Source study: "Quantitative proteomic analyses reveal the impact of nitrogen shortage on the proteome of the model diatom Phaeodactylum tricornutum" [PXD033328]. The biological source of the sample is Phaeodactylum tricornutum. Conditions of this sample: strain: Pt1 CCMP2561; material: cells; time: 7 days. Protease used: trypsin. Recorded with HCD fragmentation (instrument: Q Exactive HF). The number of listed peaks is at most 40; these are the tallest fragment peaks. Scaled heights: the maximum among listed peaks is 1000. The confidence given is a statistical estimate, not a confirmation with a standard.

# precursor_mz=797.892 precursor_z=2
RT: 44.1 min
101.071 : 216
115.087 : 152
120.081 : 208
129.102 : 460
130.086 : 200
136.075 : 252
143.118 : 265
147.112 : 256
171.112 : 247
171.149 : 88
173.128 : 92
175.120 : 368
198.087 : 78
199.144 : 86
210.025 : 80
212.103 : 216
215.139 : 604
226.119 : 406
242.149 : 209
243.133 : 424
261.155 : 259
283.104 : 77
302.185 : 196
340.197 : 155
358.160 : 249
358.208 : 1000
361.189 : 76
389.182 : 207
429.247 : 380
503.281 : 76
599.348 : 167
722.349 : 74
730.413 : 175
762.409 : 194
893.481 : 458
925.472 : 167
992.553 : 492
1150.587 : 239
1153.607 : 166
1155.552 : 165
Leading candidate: LEDSPQYYGLAPNK - 99%
Modified residues: none
Monoisotopic mass: 1593.7675 Da
Explained intensity: 69%
Cleavages seen: 10 of 13
Taxon: Phaeodactylum tricornutum
Order not fixed by the main ion series: L1-E2, P5-Q6, G9-L10
Peak assignments: y1 (147.112); y2 (261.155); y3 (358.208); y4 (429.247); y6 (599.348); y7 (762.409); y8 (925.472); y10 (1150.587); b2 (243.133); b3 (358.160); y1-H2O (129.102); y1-NH3 (130.086); y3-H2O (340.197); a2 (215.139); internal GL-CO (143.118); internal GL (171.112); internal PN (212.103); internal PQ (226.119); internal GLA (242.149); internal PQY (389.182); internal PQYYGL (722.349); Imm-Q (101.071); Imm-Y (136.075)